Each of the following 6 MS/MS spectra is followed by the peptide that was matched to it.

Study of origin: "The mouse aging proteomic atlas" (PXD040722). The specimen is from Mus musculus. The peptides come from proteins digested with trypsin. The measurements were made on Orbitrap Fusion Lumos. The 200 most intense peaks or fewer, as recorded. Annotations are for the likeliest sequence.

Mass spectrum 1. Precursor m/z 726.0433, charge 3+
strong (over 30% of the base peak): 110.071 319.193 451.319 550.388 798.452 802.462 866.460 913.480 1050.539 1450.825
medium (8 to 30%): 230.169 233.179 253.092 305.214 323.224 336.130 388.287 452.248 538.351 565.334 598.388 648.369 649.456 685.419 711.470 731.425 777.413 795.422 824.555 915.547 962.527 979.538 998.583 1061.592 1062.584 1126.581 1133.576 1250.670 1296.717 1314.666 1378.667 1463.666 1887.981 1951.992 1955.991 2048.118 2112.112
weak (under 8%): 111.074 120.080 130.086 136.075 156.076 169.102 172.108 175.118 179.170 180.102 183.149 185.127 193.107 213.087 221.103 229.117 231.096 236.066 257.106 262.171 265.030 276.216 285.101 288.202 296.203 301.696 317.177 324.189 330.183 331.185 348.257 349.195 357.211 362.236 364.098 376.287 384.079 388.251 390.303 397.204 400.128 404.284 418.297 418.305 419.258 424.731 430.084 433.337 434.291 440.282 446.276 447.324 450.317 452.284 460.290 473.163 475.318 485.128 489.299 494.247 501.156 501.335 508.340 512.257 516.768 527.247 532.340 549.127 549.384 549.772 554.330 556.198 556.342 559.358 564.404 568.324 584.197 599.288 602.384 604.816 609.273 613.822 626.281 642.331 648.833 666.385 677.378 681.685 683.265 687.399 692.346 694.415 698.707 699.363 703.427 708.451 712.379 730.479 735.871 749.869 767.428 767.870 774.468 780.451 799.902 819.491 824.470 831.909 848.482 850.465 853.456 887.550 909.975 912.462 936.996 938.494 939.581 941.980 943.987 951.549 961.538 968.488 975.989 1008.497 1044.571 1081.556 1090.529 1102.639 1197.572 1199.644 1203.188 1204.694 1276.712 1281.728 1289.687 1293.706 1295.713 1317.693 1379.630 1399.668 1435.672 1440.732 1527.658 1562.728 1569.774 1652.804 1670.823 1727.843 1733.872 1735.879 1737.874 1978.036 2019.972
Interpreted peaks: 451.319 = y1 +K[+304.2071], 550.388 = y2 +V, 649.456 = y3 +V, 798.452 = y4 +C[+45.9877], 913.480 = y5 +D, 1050.539 = y6 +H, 1197.572 = y7 +M[+15.9949], 599.288 = y7^2, 452.248 = b1 +[+304.2071]-M[+15.9949], 565.334 = b2 +L, 666.385 = b3 +T, 795.422 = b4 +E, 866.460 = b5 +A, 979.538 = b6 +I, 1126.581 = b7 +M[+15.9949], 1378.667 = b9 +HD, 1527.658 = b10 +C[+45.9877], 434.291 = y1-NH3, 516.768 = y6-H2O^2, 1133.576 = y7-CH4SO, 1317.693 = y9-CH4SO, 501.335 = b2-CH4SO, 602.384 = b3-CH4SO, 648.369 = b3-H2O, 731.425 = b4-CH4SO, 777.413 = b4-H2O, 802.462 = b5-CH4SO, 915.547 = b6-CH4SO, 961.538 = b6-H2O, 1062.584 = b7-CH4SO, 1199.644 = b8-CH4SO, 1314.666 = b9-CH4SO, 1463.666 = b10-CH4SO, 1562.728 = b11-CH4SO, 767.428 = a4, 951.549 = a6, 185.127 = int. AI, 213.087 = int. TE-H2O, 231.096 = int. TE, 253.092 = int. HD, 257.106 = int. M[+15.9949]H-CO, 265.030 = int. DC[+45.9877], 285.101 = int. M[+15.9949]H, 364.098 = int. DC[+45.9877]V, 400.128 = int. M[+15.9949]HD, 501.156 = int. HDC[+45.9877]V, 549.127 = int. M[+15.9949]HDC[+45.9877], 110.071 = imm H, 305.214 = tag ion, 111.074 = imm H+i
Top candidate: [+304.2071]-M[+15.9949]LTEAIM[+15.9949]HDC[+45.9877]VVK[+304.2071]
Match confidence: 90%
Precursor neutral mass: 2175.108 Da

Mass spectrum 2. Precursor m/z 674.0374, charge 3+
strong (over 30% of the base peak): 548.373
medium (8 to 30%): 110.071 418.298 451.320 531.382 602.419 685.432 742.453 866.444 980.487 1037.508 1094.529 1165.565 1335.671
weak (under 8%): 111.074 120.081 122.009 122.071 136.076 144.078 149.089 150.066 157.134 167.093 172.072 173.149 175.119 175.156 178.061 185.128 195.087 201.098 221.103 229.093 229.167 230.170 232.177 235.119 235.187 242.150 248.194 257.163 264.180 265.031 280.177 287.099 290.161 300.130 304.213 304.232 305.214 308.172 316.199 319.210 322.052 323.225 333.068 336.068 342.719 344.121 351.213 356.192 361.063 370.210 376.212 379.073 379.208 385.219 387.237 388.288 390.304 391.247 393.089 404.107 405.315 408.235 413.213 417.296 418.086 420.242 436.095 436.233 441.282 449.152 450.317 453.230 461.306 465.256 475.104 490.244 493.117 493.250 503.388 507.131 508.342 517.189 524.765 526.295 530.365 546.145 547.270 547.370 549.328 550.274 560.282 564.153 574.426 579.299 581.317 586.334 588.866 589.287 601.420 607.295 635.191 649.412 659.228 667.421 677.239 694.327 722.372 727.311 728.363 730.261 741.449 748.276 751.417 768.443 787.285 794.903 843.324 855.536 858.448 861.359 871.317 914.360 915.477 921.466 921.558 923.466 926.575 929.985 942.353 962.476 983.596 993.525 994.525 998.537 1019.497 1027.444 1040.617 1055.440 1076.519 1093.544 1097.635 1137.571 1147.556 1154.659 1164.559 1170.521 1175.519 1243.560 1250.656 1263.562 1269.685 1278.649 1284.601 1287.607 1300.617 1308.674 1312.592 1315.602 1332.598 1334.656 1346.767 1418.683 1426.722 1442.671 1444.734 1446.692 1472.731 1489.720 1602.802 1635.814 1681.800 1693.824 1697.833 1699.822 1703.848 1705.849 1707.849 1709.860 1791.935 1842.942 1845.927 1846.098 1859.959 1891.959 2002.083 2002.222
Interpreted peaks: 451.320 = y1 +K[+304.2071], 548.373 = y2 +P, 685.432 = y3 +H, 742.453 = y4 +G, 855.536 = y5 +L, 926.575 = y6 +A, 983.596 = y7 +G, 1040.617 = y8 +G, 1097.635 = y9 +G, 549.328 = y9^2, 1154.659 = y10 +G, 1269.685 = y11 +D, 1418.683 = y12 +C[+45.9877], 1489.720 = y13 +A, 1602.802 = y14 +I, 418.298 = b1 +[+304.2071]-I, 531.382 = b2 +I, 602.419 = b3 +A, 751.417 = b4 +C[+45.9877], 866.444 = b5 +D, 923.466 = b6 +G, 980.487 = b7 +G, 1037.508 = b8 +G, 1094.529 = b9 +G, 1165.565 = b10 +A, 1278.649 = b11 +L, 1335.671 = b12 +G, 1472.731 = b13 +H, 530.365 = y2-H2O, 667.421 = y3-H2O, 962.476 = b7-H2O, 1019.497 = b8-H2O, 1076.519 = b9-H2O, 1147.556 = b10-H2O, 390.304 = a1, 503.388 = a2, 574.426 = a3, 1137.571 = a10, 1250.656 = a11, 1444.734 = a13, 157.134 = int. IA-CO, 167.093 = int. GH-CO, 172.072 = int. GGG, 185.128 = int. IA, 195.087 = int. GH, 229.093 = int. GGGG, 235.119 = int. HP, 242.150 = int. GAL, 265.031 = int. C[+45.9877]D, 287.099 = int. DGGG, 308.172 = int. LGH, 322.052 = int. C[+45.9877]DG, 336.068 = int. AC[+45.9877]D, 379.073 = int. C[+45.9877]DGG, 379.208 = int. ALGH, 393.089 = int. AC[+45.9877]DG, 449.152 = int. IAC[+45.9877]D, 110.071 = imm H, 305.214 = tag ion, 111.074 = imm H+i
Top candidate: [+304.2071]-IIAC[+45.9877]DGGGGALGHPK[+304.2071]
Match confidence: 90%
Taxon: Mus musculus
Precursor neutral mass: 2019.090 Da

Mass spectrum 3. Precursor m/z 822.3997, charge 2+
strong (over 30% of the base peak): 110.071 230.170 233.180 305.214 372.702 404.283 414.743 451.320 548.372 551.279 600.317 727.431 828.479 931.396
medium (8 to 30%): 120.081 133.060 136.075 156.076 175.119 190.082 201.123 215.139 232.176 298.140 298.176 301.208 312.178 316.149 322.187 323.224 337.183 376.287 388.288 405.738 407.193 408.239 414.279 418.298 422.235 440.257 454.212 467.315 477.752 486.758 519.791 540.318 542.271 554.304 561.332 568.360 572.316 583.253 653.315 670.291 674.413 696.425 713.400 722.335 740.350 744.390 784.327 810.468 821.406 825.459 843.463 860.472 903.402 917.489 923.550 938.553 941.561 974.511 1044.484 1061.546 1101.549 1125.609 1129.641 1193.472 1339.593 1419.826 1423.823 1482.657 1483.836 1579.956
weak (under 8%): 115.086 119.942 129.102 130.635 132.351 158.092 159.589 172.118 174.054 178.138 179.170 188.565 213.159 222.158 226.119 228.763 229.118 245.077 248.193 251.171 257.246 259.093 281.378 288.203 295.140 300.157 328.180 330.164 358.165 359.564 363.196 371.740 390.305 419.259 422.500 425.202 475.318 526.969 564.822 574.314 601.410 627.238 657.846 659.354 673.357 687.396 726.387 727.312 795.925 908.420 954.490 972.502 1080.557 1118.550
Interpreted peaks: 451.320 = y1 +K[+304.2071], 600.317 = y2 +C[+45.9877], 713.400 = y3 +I, 860.472 = y4 +F, 917.489 = y5 +G, 974.511 = y6 +G, 1061.546 = y7 +S, 454.212 = b1 +[+304.2071]-C[+45.9877], 583.253 = b2 +E, 670.291 = b3 +S, 727.312 = b4 +G, 784.327 = b5 +G, 931.396 = b6 +F, 1044.484 = b7 +I, 1193.472 = b8 +C[+45.9877], 903.402 = a6, 120.081 = imm F, 305.214 = tag ion
Top candidate: [+304.2071]-C[+45.9877]ESGGFIC[+45.9877]K[+304.2071]
Match confidence: 90%
Taxon: Mus musculus
Precursor neutral mass: 1642.785 Da

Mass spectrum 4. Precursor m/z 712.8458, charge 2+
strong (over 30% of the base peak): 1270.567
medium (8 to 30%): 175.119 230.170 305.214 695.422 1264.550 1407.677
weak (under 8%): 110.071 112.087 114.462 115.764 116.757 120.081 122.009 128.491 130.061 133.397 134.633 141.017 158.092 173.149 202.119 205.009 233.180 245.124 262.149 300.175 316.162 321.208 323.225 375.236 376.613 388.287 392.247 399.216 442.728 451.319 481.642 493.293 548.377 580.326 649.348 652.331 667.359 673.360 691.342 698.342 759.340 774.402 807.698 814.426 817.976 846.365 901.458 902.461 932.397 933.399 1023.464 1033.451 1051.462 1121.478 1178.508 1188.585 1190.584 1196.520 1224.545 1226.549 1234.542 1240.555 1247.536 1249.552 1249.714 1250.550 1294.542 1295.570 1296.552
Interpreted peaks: 175.119 = y1 +R, 262.149 = y2 +S, 375.236 = y3 +L, 932.397 = y8, 1033.451 = y9 +T, 392.247 = b1 +[+304.2071]-S, 493.293 = b2 +T, 580.326 = b3 +S, 667.359 = b4 +S, 814.426 = b5 +F, 901.458 = b6 +S, 158.092 = y1-NH3, 245.124 = y2-NH3, 649.348 = b4-H2O, 112.087 = imm R-NH3, 120.081 = imm F, 305.214 = tag ion
Top candidate: [+304.2071]-STSSFSC[+45.9877]LSR
Match confidence: 90%
Taxon: Homo sapiens
Precursor neutral mass: 1423.677 Da

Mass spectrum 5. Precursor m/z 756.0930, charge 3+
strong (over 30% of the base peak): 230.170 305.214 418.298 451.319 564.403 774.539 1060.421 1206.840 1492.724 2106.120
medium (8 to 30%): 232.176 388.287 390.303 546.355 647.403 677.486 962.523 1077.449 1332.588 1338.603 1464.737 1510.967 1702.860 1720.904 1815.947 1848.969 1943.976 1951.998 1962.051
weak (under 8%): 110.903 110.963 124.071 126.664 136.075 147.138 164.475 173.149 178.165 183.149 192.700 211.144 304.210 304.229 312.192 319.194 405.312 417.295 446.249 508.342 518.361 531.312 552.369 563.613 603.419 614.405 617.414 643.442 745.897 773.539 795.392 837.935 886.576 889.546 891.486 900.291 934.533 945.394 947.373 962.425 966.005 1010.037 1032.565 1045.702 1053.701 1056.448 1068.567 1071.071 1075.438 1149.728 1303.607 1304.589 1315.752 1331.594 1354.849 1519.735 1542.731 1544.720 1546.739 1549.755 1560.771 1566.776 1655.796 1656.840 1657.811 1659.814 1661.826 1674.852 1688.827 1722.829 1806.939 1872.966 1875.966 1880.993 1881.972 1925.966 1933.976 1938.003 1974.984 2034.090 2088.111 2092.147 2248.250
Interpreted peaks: 451.319 = y1 +K[+304.2071], 564.403 = y2 +L, 677.486 = y3 +L, 774.539 = y4 +P, 1206.840 = y5 +K[+304.2071], 1720.904 = y9, 1848.969 = y10 +Q, 418.298 = b1 +[+304.2071]-L, 546.355 = b2 +Q, 647.403 = b3 +T, 945.394 = b5 +C[+45.9877]C[+45.9877], 1060.421 = b6 +D, 1492.724 = b7 +K[+304.2071], 795.392 = b8^2 +P, 1702.860 = b9 +L, 1815.947 = b10 +L, 390.303 = a1, 518.361 = a2, 1464.737 = a7, 183.149 = int. PL-CO, 211.144 = int. PL, 643.442 = int. K[+304.2071]PL, 305.214 = tag ion
Top candidate: [+304.2071]-LQTC[+45.9877]C[+45.9877]DK[+304.2071]PLLK[+304.2071]
Match confidence: 90%
Taxon: Mus musculus
Precursor neutral mass: 2265.257 Da

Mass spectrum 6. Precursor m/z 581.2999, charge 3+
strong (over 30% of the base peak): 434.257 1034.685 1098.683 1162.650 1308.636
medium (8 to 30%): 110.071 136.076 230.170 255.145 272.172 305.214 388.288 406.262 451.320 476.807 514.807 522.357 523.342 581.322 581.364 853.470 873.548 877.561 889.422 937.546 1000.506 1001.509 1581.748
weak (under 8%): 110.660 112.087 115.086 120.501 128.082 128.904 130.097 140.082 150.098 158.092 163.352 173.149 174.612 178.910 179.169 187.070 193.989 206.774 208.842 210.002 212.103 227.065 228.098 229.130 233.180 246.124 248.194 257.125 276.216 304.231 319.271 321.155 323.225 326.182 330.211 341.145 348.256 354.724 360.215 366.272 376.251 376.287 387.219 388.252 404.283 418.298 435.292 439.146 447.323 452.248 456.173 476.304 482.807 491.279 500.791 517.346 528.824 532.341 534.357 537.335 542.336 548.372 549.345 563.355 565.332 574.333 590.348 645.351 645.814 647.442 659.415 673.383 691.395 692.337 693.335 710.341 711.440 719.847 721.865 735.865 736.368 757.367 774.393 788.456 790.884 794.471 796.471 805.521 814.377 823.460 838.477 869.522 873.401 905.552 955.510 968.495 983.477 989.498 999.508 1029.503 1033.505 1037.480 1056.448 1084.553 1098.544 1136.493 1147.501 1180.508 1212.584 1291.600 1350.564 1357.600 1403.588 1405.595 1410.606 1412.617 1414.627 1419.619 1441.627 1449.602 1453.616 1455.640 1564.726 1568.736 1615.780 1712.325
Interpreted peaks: 272.172 = y2 +PR, 853.470 = y4 +C[+45.9877]K[+304.2071], 968.495 = y5 +D, 1308.636 = y8 +PNE, 434.257 = b1 +[+304.2071]-E, 645.351 = b3 +PN, 774.393 = b4 +E, 889.422 = b5 +D, 735.865 = b7^2 +C[+45.9877]K[+304.2071], 158.092 = y1-NH3, 255.145 = y2-NH3, 1291.600 = y8-NH3, 645.814 = y8-H2O^2, 757.367 = b4-NH3, 406.262 = a1, 112.087 = imm R-NH3, 305.214 = tag ion
Top candidate: [+304.2071]-EPNEDC[+45.9877]K[+304.2071]PR
Match confidence: 90%
Precursor neutral mass: 1740.878 Da